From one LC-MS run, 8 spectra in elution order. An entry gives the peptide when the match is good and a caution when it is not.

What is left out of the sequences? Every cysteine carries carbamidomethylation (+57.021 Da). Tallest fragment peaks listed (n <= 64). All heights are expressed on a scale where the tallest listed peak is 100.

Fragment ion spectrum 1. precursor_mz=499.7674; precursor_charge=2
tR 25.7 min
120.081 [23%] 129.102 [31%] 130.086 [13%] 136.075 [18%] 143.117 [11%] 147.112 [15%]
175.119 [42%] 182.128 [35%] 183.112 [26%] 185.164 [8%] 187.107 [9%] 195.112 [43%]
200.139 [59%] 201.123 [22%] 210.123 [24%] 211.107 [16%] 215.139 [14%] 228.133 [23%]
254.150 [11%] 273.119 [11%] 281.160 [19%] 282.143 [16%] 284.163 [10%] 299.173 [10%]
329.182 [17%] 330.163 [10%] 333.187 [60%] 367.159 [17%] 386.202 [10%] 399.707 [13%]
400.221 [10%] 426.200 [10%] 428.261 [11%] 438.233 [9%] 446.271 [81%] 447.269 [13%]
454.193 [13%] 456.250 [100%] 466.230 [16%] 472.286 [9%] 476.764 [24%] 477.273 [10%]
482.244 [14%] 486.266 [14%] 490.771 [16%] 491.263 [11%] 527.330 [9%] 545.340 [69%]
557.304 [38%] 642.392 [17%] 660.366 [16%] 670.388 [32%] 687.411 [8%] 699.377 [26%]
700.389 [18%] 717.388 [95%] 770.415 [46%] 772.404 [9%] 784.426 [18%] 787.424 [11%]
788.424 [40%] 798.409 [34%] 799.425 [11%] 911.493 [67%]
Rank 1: N(-nh3)LAGDVIGTR
Match confidence: 75%
Close rivals: something unlisted (confidence 25%)
Observed mass: 997.520 Da
Fragment annotation:
120.081 [23%][unassigned] 129.102 [31%][unassigned] 130.086 [13%][unassigned] 136.075 [18%][unassigned] 143.117 [11%][unassigned] 147.112 [15%][unassigned]
175.119 [42%][y1] 182.128 [35%][unassigned] 183.112 [26%][a2] 185.164 [8%][unassigned] 187.107 [9%][unassigned] 195.112 [43%][unassigned]
200.139 [59%][unassigned] 201.123 [22%][unassigned] 210.123 [24%][unassigned] 211.107 [16%][b2] 215.139 [14%][unassigned] 228.133 [23%][unassigned]
254.150 [11%][a3] 273.119 [11%][unassigned] 281.160 [19%][unassigned] 282.143 [16%][b3] 284.163 [10%][unassigned] 299.173 [10%][unassigned]
329.182 [17%][unassigned] 330.163 [10%][unassigned] 333.187 [60%][y3] 367.159 [17%][unassigned] 386.202 [10%][y8-NH3²⁺] 399.707 [13%][unassigned]
400.221 [10%][unassigned] 426.200 [10%][a5] 428.261 [11%][y4-H2O] 438.233 [9%][unassigned] 446.271 [81%][y4] 447.269 [13%][unassigned]
454.193 [13%][b5] 456.250 [100%][unassigned] 466.230 [16%][unassigned] 472.286 [9%][unassigned] 476.764 [24%][unassigned] 477.273 [10%][unassigned]
482.244 [14%][unassigned] 486.266 [14%][unassigned] 490.771 [16%][unassigned] 491.263 [11%][unassigned] 527.330 [9%][y5-H2O] 545.340 [69%][y5]
557.304 [38%][unassigned] 642.392 [17%][unassigned] 660.366 [16%][y6] 670.388 [32%][unassigned] 687.411 [8%][unassigned] 699.377 [26%][y7-H2O]
700.389 [18%][unassigned] 717.388 [95%][y7] 770.415 [46%][y8-H2O] 772.404 [9%][unassigned] 784.426 [18%][unassigned] 787.424 [11%][unassigned]
788.424 [40%][y8] 798.409 [34%][unassigned] 799.425 [11%][unassigned] 911.493 [67%][unassigned]

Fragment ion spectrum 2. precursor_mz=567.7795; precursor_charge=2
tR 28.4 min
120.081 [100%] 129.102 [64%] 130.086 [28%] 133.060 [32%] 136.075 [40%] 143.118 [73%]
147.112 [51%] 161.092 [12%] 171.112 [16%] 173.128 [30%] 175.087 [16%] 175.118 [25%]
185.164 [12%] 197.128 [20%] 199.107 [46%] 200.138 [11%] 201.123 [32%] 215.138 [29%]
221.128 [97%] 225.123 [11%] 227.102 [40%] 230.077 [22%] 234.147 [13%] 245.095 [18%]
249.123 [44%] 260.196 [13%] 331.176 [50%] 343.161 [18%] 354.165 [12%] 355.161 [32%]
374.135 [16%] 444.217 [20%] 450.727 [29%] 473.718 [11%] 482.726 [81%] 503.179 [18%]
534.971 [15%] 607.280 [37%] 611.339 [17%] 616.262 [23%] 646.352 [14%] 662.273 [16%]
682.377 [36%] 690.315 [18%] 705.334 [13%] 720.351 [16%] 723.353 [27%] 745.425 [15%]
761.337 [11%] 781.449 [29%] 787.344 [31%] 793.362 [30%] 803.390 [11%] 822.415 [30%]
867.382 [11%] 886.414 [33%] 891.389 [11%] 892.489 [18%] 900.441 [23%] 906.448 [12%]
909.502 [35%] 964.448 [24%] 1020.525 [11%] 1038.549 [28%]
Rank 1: GIPM(ox)EELW(ox)K
Match confidence: 55%
Close rivals: something unlisted (confidence 45%)
Observed mass: 1133.544 Da
Fragment annotation:
120.081 [100%][unassigned] 129.102 [64%][y1-H2O] 130.086 [28%][y1-NH3] 133.060 [32%][unassigned] 136.075 [40%][unassigned] 143.118 [73%][a2]
147.112 [51%][y1] 161.092 [12%][unassigned] 171.112 [16%][b2] 173.128 [30%][unassigned] 175.087 [16%][unassigned] 175.118 [25%][unassigned]
185.164 [12%][unassigned] 197.128 [20%][unassigned] 199.107 [46%][unassigned] 200.138 [11%][unassigned] 201.123 [32%][unassigned] 215.138 [29%][unassigned]
221.128 [97%][unassigned] 225.123 [11%][unassigned] 227.102 [40%][unassigned] 230.077 [22%][unassigned] 234.147 [13%][unassigned] 245.095 [18%][unassigned]
249.123 [44%][unassigned] 260.196 [13%][unassigned] 331.176 [50%][y2-H2O] 343.161 [18%][unassigned] 354.165 [12%][unassigned] 355.161 [32%][unassigned]
374.135 [16%][unassigned] 444.217 [20%][unassigned] 450.727 [29%][y7-CH4SO²⁺] 473.718 [11%][y7-H2O²⁺] 482.726 [81%][y7²⁺] 503.179 [18%][unassigned]
534.971 [15%][unassigned] 607.280 [37%][unassigned] 611.339 [17%][unassigned] 616.262 [23%][unassigned] 646.352 [14%][unassigned] 662.273 [16%][unassigned]
682.377 [36%][unassigned] 690.315 [18%][unassigned] 705.334 [13%][unassigned] 720.351 [16%][y5] 723.353 [27%][unassigned] 745.425 [15%][unassigned]
761.337 [11%][unassigned] 781.449 [29%][unassigned] 787.344 [31%][unassigned] 793.362 [30%][unassigned] 803.390 [11%][y6-CH4SO] 822.415 [30%][unassigned]
867.382 [11%][y6] 886.414 [33%][unassigned] 891.389 [11%][unassigned] 892.489 [18%][unassigned] 900.441 [23%][y7-CH4SO] 906.448 [12%][unassigned]
909.502 [35%][unassigned] 964.448 [24%][y7] 1020.525 [11%][unassigned] 1038.549 [28%][unassigned]

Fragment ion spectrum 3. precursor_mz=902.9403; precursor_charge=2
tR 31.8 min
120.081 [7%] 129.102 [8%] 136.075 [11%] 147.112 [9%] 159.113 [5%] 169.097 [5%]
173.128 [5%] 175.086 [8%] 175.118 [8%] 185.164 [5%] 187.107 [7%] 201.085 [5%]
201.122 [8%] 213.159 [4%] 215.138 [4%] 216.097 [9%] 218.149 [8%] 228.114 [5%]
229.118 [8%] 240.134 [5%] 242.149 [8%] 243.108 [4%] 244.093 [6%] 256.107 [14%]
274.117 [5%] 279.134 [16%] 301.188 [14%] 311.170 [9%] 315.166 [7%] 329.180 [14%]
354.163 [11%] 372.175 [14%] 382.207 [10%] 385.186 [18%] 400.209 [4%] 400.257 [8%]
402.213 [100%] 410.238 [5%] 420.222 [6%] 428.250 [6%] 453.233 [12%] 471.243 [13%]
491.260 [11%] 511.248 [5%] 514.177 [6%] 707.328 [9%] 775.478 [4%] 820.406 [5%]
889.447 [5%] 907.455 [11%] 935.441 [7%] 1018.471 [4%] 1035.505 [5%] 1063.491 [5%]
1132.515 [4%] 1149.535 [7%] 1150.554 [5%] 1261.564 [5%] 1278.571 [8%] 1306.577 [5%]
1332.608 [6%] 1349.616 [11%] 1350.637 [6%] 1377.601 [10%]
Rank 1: no confident match
Observed mass: 1803.866 Da

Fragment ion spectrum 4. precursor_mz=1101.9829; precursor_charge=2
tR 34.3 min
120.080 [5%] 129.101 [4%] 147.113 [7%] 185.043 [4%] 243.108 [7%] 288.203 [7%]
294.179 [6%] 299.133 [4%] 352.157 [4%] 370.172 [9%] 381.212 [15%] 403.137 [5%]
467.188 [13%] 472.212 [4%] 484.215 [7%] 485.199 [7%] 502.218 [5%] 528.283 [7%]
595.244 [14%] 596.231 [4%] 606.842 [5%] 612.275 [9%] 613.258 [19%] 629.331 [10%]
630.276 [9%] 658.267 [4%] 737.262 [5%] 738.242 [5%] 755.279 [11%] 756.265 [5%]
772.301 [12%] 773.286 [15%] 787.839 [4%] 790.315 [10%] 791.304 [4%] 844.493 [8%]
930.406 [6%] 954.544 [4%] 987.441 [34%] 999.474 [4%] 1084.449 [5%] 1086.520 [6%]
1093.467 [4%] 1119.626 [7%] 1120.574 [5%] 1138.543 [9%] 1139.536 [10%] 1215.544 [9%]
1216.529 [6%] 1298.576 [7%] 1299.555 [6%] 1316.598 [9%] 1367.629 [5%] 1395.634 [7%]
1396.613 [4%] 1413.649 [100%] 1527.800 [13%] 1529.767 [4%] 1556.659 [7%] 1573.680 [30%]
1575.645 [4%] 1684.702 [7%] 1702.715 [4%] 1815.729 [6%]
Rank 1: GTGTANQCPTIDGGS(fo)ETFSFK
Match confidence: 85%
Close rivals: something unlisted (confidence 15%)
Error: -1.0 ppm
Observed mass: 2201.951 Da
Order not fixed by the main ion series: G1-N6, I11-D12, G14-E16
Fragment annotation:
120.080 [5%][immonium F] 129.101 [4%][y1-H2O] 147.113 [7%][y1] 185.043 [4%][unassigned] 243.108 [7%][internal-NQ] 288.203 [7%][unassigned]
294.179 [6%][y2] 299.133 [4%][b4-H2O] 352.157 [4%][unassigned] 370.172 [9%][b5-H2O] 381.212 [15%][y3] 403.137 [5%][internal-NQC]
467.188 [13%][unassigned] 472.212 [4%][unassigned] 484.215 [7%][b6-H2O] 485.199 [7%][b6-NH3] 502.218 [5%][b6] 528.283 [7%][y4]
595.244 [14%][unassigned] 596.231 [4%][unassigned] 606.842 [5%][unassigned] 612.275 [9%][b7-H2O] 613.258 [19%][b7-NH3] 629.331 [10%][y5]
630.276 [9%][b7] 658.267 [4%][unassigned] 737.262 [5%][unassigned] 738.242 [5%][unassigned] 755.279 [11%][unassigned] 756.265 [5%][unassigned]
772.301 [12%][b8-H2O] 773.286 [15%][b8-NH3] 787.839 [4%][unassigned] 790.315 [10%][b8] 791.304 [4%][unassigned] 844.493 [8%][unassigned]
930.406 [6%][y8] 954.544 [4%][unassigned] 987.441 [34%][y9] 999.474 [4%][unassigned] 1084.449 [5%][y10-H2O] 1086.520 [6%][unassigned]
1093.467 [4%][prec-NH3²⁺] 1119.626 [7%][unassigned] 1120.574 [5%][unassigned] 1138.543 [9%][unassigned] 1139.536 [10%][unassigned] 1215.544 [9%][y11]
1216.529 [6%][b12] 1298.576 [7%][y12-H2O] 1299.555 [6%][y12-NH3] 1316.598 [9%][y12] 1367.629 [5%][unassigned] 1395.634 [7%][y13-H2O]
1396.613 [4%][y13-NH3] 1413.649 [100%][y13] 1527.800 [13%][unassigned] 1529.767 [4%][unassigned] 1556.659 [7%][b16-H2O] 1573.680 [30%][y14]
1575.645 [4%][unassigned] 1684.702 [7%][y15-NH3] 1702.715 [4%][unassigned] 1815.729 [6%][unassigned]

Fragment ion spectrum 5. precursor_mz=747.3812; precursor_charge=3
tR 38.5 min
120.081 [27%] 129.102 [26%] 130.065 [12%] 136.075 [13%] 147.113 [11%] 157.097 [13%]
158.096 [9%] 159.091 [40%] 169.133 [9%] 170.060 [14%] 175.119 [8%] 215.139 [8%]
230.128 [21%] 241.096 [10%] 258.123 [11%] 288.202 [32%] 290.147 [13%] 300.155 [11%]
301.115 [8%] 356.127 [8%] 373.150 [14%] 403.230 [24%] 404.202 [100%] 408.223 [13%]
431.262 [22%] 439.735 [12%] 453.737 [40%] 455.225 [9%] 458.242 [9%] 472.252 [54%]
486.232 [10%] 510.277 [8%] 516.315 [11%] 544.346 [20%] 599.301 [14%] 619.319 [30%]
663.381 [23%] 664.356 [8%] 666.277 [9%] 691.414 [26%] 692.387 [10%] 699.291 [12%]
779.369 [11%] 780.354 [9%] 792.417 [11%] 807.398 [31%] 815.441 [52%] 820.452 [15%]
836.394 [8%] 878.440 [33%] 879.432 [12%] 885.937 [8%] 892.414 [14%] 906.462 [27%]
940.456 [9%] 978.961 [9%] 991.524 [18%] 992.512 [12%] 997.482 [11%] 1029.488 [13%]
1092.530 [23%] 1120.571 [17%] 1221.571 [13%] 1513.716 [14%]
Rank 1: WADIIKPGS(fo)VNTDPVFPNNK
Match confidence: 25%
Close rivals: WADIIKPGSVNT(fo)DPVFPNNK (confidence 10%); something unlisted (confidence 65%)
Same sequence; the site is what is uncertain.
Observed mass: 2239.122 Da
Fragment annotation (best match):
120.081 [27%][immonium F] 129.102 [26%][y1-H2O] 130.065 [12%][unassigned] 136.075 [13%][unassigned] 147.113 [11%][y1] 157.097 [13%][unassigned]
158.096 [9%][unassigned] 159.091 [40%][immonium W] 169.133 [9%][unassigned] 170.060 [14%][unassigned] 175.119 [8%][unassigned] 215.139 [8%][unassigned]
230.128 [21%][a2] 241.096 [10%][unassigned] 258.123 [11%][b2] 288.202 [32%][unassigned] 290.147 [13%][unassigned] 300.155 [11%][internal-ADI]
301.115 [8%][unassigned] 356.127 [8%][unassigned] 373.150 [14%][b3] 403.230 [24%][unassigned] 404.202 [100%][unassigned] 408.223 [13%][y7²⁺]
431.262 [22%][unassigned] 439.735 [12%][unassigned] 453.737 [40%][unassigned] 455.225 [9%][y4-NH3] 458.242 [9%][a4] 472.252 [54%][y4]
486.232 [10%][b4] 510.277 [8%][unassigned] 516.315 [11%][unassigned] 544.346 [20%][unassigned] 599.301 [14%][unassigned] 619.319 [30%][y5]
663.381 [23%][unassigned] 664.356 [8%][unassigned] 666.277 [9%][unassigned] 691.414 [26%][unassigned] 692.387 [10%][unassigned] 699.291 [12%][unassigned]
779.369 [11%][unassigned] 780.354 [9%][unassigned] 792.417 [11%][unassigned] 807.398 [31%][unassigned] 815.441 [52%][y7] 820.452 [15%][unassigned]
836.394 [8%][unassigned] 878.440 [33%][unassigned] 879.432 [12%][unassigned] 885.937 [8%][unassigned] 892.414 [14%][unassigned] 906.462 [27%][unassigned]
940.456 [9%][unassigned] 978.961 [9%][unassigned] 991.524 [18%][unassigned] 992.512 [12%][unassigned] 997.482 [11%][unassigned] 1029.488 [13%][unassigned]
1092.530 [23%][unassigned] 1120.571 [17%][prec²⁺] 1221.571 [13%][unassigned] 1513.716 [14%][y14]

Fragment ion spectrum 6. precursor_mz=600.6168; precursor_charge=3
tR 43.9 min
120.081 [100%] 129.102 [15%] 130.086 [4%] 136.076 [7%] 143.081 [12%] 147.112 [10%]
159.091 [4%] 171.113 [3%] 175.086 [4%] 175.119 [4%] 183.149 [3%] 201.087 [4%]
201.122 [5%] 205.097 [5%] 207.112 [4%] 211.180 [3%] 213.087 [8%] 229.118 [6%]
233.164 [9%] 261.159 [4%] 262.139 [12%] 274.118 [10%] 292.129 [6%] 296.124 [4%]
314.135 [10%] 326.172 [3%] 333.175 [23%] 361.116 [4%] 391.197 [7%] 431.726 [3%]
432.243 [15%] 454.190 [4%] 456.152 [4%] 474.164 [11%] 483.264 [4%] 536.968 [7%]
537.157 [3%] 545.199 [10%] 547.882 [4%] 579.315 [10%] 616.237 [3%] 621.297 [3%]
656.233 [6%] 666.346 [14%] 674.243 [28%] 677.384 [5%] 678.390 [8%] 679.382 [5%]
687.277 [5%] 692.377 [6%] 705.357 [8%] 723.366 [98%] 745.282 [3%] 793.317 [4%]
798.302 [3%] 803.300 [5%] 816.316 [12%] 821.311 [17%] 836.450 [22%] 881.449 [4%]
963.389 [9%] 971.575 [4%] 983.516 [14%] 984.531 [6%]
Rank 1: AAPDTCAEFLGSFVADK as its M+1 isotope
Match confidence: 99%
Close rivals: nothing close
Observed mass: 1798.829 Da (M+1 peak)
Order not fixed by the main ion series: P3-C6
Fragment annotation:
120.081 [100%][immonium F] 129.102 [15%][y1-H2O] 130.086 [4%][y1-NH3] 136.076 [7%][unassigned] 143.081 [12%][b2] 147.112 [10%][y1]
159.091 [4%][unassigned] 171.113 [3%][internal-LG] 175.086 [4%][unassigned] 175.119 [4%][unassigned] 183.149 [3%][unassigned] 201.087 [4%][internal-AE]
201.122 [5%][unassigned] 205.097 [5%][unassigned] 207.112 [4%][unassigned] 211.180 [3%][unassigned] 213.087 [8%][internal-PD] 229.118 [6%][unassigned]
233.164 [9%][internal-FL-CO] 261.159 [4%][internal-FL] 262.139 [12%][y2] 274.118 [10%][internal-GSF-H2O] 292.129 [6%][internal-GSF] 296.124 [4%][internal-PDT-H2O]
314.135 [10%][internal-PDT] 326.172 [3%][unassigned] 333.175 [23%][y3] 361.116 [4%][internal-CAE] 391.197 [7%][internal-GSFV] 431.726 [3%][unassigned]
432.243 [15%][y4] 454.190 [4%][unassigned] 456.152 [4%][unassigned] 474.164 [11%][internal-PDTC] 483.264 [4%][unassigned] 536.968 [7%][unassigned]
537.157 [3%][unassigned] 545.199 [10%][internal-PDTCA] 547.882 [4%][unassigned] 579.315 [10%][y5] 616.237 [3%][b6] 621.297 [3%][unassigned]
656.233 [6%][unassigned] 666.346 [14%][y6] 674.243 [28%][internal-PDTCAE] 677.384 [5%][unassigned] 678.390 [8%][unassigned] 679.382 [5%][unassigned]
687.277 [5%][b7] 692.377 [6%][unassigned] 705.357 [8%][y7-H2O] 723.366 [98%][y7] 745.282 [3%][unassigned] 793.317 [4%][unassigned]
798.302 [3%][b8-H2O] 803.300 [5%][unassigned] 816.316 [12%][b8] 821.311 [17%][unassigned] 836.450 [22%][y8] 881.449 [4%][unassigned]
963.389 [9%][b9] 971.575 [4%][unassigned] 983.516 [14%][y9] 984.531 [6%][unassigned]

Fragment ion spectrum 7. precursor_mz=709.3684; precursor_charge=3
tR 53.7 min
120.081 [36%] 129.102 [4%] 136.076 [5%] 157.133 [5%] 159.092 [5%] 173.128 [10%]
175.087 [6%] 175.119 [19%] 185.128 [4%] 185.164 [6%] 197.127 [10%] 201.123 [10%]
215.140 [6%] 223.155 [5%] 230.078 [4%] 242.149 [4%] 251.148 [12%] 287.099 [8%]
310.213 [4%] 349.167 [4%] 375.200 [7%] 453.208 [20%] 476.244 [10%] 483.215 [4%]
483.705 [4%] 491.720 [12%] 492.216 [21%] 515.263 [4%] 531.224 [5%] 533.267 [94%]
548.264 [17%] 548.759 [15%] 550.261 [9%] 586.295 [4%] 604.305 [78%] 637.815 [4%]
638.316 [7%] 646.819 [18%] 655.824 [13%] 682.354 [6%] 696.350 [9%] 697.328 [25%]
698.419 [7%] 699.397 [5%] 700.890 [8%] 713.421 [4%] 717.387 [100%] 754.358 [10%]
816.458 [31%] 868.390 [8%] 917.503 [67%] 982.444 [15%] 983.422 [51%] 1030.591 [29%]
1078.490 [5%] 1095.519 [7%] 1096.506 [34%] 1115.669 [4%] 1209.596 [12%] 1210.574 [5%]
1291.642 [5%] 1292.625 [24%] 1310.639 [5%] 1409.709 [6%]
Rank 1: HLSDPFGNN(deam)LLTVIAGTAER
Match confidence: 95%
Close rivals: nothing close
Error: +1.4 ppm
Observed mass: 2125.083 Da
Order not fixed by the main ion series: H1-L2, S3-D4, A18-E19
Fragment annotation:
120.081 [36%][immonium F] 129.102 [4%][unassigned] 136.076 [5%][unassigned] 157.133 [5%][internal-IA-CO] 159.092 [5%][unassigned] 173.128 [10%][internal-LS-CO]
175.087 [6%][unassigned] 175.119 [19%][y1] 185.128 [4%][internal-IA] 185.164 [6%][unassigned] 197.127 [10%][internal-LT-H2O] 201.123 [10%][internal-LS]
215.140 [6%][internal-LT] 223.155 [5%][a2] 230.078 [4%][internal-NN(deam)] 242.149 [4%][internal-IAG] 251.148 [12%][b2] 287.099 [8%][internal-GNN(deam)]
310.213 [4%][unassigned] 349.167 [4%][b6²⁺] 375.200 [7%][y3] 453.208 [20%][b4] 476.244 [10%][y4] 483.215 [4%][b9-H2O²⁺]
483.705 [4%][b9-NH3²⁺] 491.720 [12%][unassigned] 492.216 [21%][b9²⁺] 515.263 [4%][y5-H2O] 531.224 [5%][unassigned] 533.267 [94%][y5]
548.264 [17%][unassigned] 548.759 [15%][b10²⁺] 550.261 [9%][b5] 586.295 [4%][y6-H2O] 604.305 [78%][y6] 637.815 [4%][unassigned]
638.316 [7%][unassigned] 646.819 [18%][b12-H2O²⁺] 655.824 [13%][b12²⁺] 682.354 [6%][unassigned] 696.350 [9%][b13-H2O²⁺] 697.328 [25%][b6]
698.419 [7%][unassigned] 699.397 [5%][unassigned] 700.890 [8%][unassigned] 713.421 [4%][unassigned] 717.387 [100%][y7] 754.358 [10%][b7]
816.458 [31%][y8] 868.390 [8%][b8] 917.503 [67%][y9] 982.444 [15%][unassigned] 983.422 [51%][b9] 1030.591 [29%][y10]
1078.490 [5%][b10-H2O] 1095.519 [7%][unassigned] 1096.506 [34%][b10] 1115.669 [4%][unassigned] 1209.596 [12%][b11] 1210.574 [5%][unassigned]
1291.642 [5%][unassigned] 1292.625 [24%][b12-H2O] 1310.639 [5%][b12] 1409.709 [6%][b13]

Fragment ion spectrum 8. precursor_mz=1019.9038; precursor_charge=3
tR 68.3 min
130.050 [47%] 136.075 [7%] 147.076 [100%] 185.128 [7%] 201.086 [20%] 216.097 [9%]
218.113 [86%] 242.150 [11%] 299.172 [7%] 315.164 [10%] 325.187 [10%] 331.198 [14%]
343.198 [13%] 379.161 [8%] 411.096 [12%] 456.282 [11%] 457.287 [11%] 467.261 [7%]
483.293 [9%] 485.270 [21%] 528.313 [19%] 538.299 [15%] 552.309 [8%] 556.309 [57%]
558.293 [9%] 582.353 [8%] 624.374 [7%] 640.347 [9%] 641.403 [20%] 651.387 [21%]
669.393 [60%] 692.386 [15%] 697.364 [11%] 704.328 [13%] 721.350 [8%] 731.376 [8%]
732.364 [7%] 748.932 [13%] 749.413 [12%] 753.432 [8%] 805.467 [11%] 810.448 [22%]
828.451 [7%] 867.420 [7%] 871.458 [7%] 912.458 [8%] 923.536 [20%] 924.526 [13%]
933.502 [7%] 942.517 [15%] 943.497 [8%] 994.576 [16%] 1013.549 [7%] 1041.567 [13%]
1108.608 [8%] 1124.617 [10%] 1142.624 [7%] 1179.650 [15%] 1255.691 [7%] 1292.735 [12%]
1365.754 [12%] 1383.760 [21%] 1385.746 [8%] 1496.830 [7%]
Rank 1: GGVTGLAIW(ox)AVTLAGILAGGALLVYNTSALAQ
Match confidence: 40%
Close rivals: something unlisted (confidence 60%)
Observed mass: 3056.690 Da
Fragment annotation:
130.050 [47%][y1-NH3] 136.075 [7%][immonium Y] 147.076 [100%][y1] 185.128 [7%][internal-LA] 201.086 [20%][y2-NH3] 216.097 [9%][internal-NT]
218.113 [86%][y2] 242.150 [11%][internal-GLA] 299.172 [7%][internal-LAGG] 315.164 [10%][b4] 325.187 [10%][unassigned] 331.198 [14%][y3]
343.198 [13%][internal-TGLA] 379.161 [8%][internal-YNT] 411.096 [12%][unassigned] 456.282 [11%][unassigned] 457.287 [11%][unassigned] 467.261 [7%][b6-H2O]
483.293 [9%][unassigned] 485.270 [21%][b6] 528.313 [19%][a7] 538.299 [15%][b7-H2O] 552.309 [8%][unassigned] 556.309 [57%][b7]
558.293 [9%][unassigned] 582.353 [8%][unassigned] 624.374 [7%][unassigned] 640.347 [9%][unassigned] 641.403 [20%][unassigned] 651.387 [21%][b8-H2O]
669.393 [60%][b8] 692.386 [15%][unassigned] 697.364 [11%][unassigned] 704.328 [13%][unassigned] 721.350 [8%][unassigned] 731.376 [8%][unassigned]
732.364 [7%][unassigned] 748.932 [13%][unassigned] 749.413 [12%][unassigned] 753.432 [8%][unassigned] 805.467 [11%][unassigned] 810.448 [22%][unassigned]
828.451 [7%][unassigned] 867.420 [7%][y8] 871.458 [7%][b9] 912.458 [8%][unassigned] 923.536 [20%][unassigned] 924.526 [13%][unassigned]
933.502 [7%][unassigned] 942.517 [15%][b10] 943.497 [8%][unassigned] 994.576 [16%][unassigned] 1013.549 [7%][unassigned] 1041.567 [13%][b11]
1108.608 [8%][unassigned] 1124.617 [10%][b12-H2O] 1142.624 [7%][b12] 1179.650 [15%][unassigned] 1255.691 [7%][b13] 1292.735 [12%][unassigned]
1365.754 [12%][b15-H2O] 1383.760 [21%][b15] 1385.746 [8%][unassigned] 1496.830 [7%][b16]

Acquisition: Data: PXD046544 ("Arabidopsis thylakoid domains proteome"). The sample analysed here came from Arabidopsis thaliana. Sample conditions: strain: Col-0; genotype: wild type; material: thylakoid grana fraction. The digest was prepared with trypsin. MS/MS on Q Exactive, fragmentation by HCD.